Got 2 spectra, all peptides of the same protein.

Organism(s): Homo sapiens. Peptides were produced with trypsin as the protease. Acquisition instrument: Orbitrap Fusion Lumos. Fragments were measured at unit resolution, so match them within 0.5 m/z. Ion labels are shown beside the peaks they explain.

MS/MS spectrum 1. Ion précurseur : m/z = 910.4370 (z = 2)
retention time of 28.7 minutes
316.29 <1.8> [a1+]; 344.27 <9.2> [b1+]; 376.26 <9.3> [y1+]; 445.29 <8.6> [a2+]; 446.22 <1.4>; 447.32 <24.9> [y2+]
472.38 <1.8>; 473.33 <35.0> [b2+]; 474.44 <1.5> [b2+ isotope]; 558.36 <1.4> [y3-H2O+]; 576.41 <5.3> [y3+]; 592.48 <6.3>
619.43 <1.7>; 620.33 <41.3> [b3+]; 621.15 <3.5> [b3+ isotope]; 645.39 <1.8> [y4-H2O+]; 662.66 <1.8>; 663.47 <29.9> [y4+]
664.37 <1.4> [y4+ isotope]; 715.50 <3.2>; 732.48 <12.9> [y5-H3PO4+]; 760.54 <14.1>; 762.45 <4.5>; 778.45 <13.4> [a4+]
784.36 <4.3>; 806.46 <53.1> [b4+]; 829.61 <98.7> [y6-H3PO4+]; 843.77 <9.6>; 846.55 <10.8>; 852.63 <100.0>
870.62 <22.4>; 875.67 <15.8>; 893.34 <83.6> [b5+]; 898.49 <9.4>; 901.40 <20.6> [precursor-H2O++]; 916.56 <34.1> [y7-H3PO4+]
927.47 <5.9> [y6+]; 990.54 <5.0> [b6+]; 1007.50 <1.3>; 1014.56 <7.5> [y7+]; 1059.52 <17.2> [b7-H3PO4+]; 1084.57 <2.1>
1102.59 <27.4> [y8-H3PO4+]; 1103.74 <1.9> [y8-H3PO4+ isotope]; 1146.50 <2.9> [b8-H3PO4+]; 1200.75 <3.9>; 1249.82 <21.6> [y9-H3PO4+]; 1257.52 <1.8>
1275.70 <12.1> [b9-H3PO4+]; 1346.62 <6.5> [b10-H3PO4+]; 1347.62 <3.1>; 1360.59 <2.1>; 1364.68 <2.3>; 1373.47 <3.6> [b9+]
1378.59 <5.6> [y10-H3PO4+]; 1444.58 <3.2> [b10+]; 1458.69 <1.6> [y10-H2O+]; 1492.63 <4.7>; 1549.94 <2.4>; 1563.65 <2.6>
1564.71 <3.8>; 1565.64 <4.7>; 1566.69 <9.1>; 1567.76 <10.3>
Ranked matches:
  [TMT6plex]-NEFWSPS[Phospho]SEAK[TMT6plex] - fairly high
  [TMT6plex]-NEFWSPSS[Phospho]EAK[TMT6plex] - very low
Positional isomers that this scan does not fully resolve.

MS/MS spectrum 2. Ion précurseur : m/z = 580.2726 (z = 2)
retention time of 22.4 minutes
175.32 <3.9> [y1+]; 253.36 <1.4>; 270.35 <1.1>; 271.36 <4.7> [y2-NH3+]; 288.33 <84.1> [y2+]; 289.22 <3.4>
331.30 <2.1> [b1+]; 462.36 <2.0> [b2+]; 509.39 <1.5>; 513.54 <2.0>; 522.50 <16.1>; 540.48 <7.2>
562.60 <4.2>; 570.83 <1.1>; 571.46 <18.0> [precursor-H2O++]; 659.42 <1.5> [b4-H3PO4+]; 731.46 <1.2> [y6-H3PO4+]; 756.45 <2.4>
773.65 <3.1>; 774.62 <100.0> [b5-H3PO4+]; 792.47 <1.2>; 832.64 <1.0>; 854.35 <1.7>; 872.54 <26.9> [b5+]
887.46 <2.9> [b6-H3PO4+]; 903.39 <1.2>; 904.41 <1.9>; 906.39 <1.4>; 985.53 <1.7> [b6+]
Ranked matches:
  [TMT6plex]-TMS[Phospho]QDLR - high

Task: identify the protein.
Rho GTPase-activating protein 25 (ARHGAP25, P42331).

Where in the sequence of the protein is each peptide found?
NEFWSPSSEAK (467-477), TMSQDLR (485-491).

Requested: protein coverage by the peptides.
The protein has 645 residues and they cover 18 of them (3%).